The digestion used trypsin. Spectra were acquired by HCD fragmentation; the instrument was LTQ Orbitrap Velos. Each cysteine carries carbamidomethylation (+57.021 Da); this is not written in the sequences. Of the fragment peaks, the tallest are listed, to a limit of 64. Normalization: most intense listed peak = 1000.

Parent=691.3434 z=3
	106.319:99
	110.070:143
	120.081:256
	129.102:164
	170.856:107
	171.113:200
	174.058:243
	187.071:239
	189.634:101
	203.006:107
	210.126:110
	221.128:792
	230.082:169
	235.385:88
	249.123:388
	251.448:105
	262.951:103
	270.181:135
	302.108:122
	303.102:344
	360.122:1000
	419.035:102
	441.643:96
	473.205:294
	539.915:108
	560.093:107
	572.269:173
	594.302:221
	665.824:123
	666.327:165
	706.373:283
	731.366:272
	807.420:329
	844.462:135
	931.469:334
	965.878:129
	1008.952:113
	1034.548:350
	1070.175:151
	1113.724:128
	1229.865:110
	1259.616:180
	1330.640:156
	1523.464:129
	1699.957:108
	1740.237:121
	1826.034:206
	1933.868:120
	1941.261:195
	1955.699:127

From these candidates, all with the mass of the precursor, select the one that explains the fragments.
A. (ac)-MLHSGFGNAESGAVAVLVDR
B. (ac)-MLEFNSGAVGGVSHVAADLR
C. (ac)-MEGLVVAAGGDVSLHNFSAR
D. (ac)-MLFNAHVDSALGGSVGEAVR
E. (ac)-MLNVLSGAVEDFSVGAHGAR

C - (ac)-MEGLVVAAGGDVSLHNFSAR.

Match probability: 99%
Peaks accounted for: 360.122 -> b3; 303.102 -> b2; 931.469 -> y8; 473.205 -> b4; 731.366 -> y6; 120.081 -> immonium F; 174.058 -> b1; 594.302 -> y5; 1259.616 -> y12; 572.269 -> b5; 666.327 -> y13++ isotope; 1330.640 -> y13; 110.070 -> immonium H; 270.181 -> internal GLV; 665.824 -> y13++